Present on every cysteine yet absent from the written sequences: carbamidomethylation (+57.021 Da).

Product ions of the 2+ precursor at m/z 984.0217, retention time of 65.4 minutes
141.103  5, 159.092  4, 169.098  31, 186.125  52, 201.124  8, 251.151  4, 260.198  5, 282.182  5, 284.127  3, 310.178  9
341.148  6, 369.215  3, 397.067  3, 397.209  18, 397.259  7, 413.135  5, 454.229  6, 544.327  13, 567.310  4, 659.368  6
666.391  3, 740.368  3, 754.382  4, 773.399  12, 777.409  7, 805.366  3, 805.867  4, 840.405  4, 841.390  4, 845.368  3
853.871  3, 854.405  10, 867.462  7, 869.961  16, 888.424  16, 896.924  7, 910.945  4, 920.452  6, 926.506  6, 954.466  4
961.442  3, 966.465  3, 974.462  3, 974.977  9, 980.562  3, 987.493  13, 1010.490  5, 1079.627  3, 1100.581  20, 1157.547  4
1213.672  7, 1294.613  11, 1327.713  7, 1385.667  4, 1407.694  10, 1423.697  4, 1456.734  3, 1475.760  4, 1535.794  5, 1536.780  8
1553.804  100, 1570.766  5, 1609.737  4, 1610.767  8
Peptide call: no peptide assigned

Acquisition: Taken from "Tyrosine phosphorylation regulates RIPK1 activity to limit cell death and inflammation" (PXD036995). Organism(s): Homo sapiens. The study asks how tyrosine phosphorylation of RIPK1 regulates TNF-induced cell death and inflammation. For the proteomics part, Flag-tagged human RIPK1 was overexpressed in HEK293T cells and immunoprecipitated to identify associated proteins, including candidate kinases, by LC-MS/MS of excised gel bands. Sample conditions: strain: HEK293T; material: cells; genotype: overexpression of Flag-tagged human RIPK1; treatment: anti-Flag pull-down of Flag-RIPK1; extract: anti-Flag immunoprecipitate, in-gel tryptic digest. Enzymatic digestion was performed using trypsin. Run on Orbitrap Fusion, fragmented with HCD.